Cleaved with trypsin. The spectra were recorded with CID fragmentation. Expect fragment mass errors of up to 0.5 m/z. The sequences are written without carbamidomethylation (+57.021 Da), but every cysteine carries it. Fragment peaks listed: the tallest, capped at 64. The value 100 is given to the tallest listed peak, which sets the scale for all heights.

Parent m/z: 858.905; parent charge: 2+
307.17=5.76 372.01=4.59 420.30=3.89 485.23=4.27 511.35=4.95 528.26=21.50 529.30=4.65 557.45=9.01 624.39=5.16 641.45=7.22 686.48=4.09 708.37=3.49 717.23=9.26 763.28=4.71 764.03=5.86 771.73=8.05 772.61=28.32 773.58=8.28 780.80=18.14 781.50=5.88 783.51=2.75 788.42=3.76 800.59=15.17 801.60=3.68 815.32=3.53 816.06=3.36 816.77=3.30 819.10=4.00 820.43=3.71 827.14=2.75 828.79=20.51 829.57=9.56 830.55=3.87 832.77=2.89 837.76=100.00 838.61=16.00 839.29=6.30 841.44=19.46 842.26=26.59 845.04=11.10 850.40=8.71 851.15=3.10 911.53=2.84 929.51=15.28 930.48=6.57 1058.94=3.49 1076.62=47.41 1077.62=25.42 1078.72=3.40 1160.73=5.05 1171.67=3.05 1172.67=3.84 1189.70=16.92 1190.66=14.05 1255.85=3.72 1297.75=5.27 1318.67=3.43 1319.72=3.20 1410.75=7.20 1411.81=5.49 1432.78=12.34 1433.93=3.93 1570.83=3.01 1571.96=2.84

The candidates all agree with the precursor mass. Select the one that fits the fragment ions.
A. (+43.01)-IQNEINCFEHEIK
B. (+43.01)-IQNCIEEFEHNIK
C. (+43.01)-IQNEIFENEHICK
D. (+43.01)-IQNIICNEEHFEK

Answer C: (+43.01)-IQNEIFENEHICK. b and y ions matched: 9 for A, 9 for B, 19 for C and 5 for D.

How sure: 85%
Interpreted peaks:
  307.17 y2
  420.30 y3
  511.35 b4-NH3
  528.26 b4
  529.30 b4 iso1
  557.45 y4
  624.39 b5-NH3
  641.45 b5
  686.48 y5
  717.23 y11++
  780.80 y12++
  783.51 y6-NH3
  788.42 b6
  800.59 y6
  801.60 y6 iso1
  911.53 y7-H2O
  929.51 y7
  930.48 y7 iso1
  1076.62 y8
  1077.62 y8 iso1
  1160.73 b9
  1171.67 y9-H2O
  1172.67 y9-NH3
  1189.70 y9
  1190.66 y9 iso1
  1297.75 b10
  1318.67 y10
  1319.72 y10 iso1
  1410.75 b11
  1411.81 b11 iso1
  1432.78 y11
  1433.93 y11 iso1
  1570.83 b12
  1571.96 b12 iso1